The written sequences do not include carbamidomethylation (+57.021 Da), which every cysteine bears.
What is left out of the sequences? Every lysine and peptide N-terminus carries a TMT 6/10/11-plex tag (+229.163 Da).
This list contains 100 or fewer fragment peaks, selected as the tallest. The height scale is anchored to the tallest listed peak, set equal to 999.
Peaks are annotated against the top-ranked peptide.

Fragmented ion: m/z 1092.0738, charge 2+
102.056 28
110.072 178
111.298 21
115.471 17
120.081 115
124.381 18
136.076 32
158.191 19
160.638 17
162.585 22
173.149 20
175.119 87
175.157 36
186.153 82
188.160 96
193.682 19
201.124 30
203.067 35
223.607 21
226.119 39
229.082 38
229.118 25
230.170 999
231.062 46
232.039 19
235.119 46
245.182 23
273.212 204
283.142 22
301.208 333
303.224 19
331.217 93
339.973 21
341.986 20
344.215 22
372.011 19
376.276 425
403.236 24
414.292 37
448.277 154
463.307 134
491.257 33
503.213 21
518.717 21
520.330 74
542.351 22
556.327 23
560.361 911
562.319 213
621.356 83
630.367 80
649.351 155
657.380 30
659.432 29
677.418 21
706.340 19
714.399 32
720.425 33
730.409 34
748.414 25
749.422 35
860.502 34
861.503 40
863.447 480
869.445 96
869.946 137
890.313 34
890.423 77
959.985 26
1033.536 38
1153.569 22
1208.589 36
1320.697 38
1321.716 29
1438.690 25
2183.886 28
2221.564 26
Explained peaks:
376.276  y1 +K
463.307  y2 +S
560.361  y3 +P
659.432  y4 +V
860.502  y6 +NS
1320.697  y10
301.208  b1 +A
448.277  b2 +F
562.319  b3 +N
649.351  b4 +S
748.414  b5 +V
863.447  b6 +D
542.351  y3-18
730.409  b5-18
273.212  a1
621.356  a4
720.425  a5
120.081  Imm-F
230.170  tag ion
Likeliest peptide: AFNSVDPTFDNSVPSK
Est. probability: 99%
PTMs: only the fixed ones | Chemical formula: C92[13C]8H153N21[15N]2O31 | Calculated monoisotopic mass: 2182.1312 Da | Mass error: +0.8 ppm | Explained intensity: 66% | Cleavages seen: 11 of 15 | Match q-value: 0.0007 | Protein's organism: Mus musculus

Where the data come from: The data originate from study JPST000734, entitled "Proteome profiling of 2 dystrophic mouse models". The sample was obtained from Mus musculus. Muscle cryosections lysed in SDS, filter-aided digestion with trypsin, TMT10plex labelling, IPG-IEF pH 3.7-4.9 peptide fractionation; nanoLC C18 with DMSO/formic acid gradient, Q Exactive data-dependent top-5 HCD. Sample details: strain: C57BL/6 background; material: tibialis anterior muscle; health: mixed: healthy and Duchenne muscular dystrophy models; time: 80 weeks of age; multiplexed genotypes: wild type, mdx, mdx52 (3 mice each); fraction: IEF fraction 19. Digestion of the proteins employed trypsin. Instrument and fragmentation method: Q Exactive, HCD.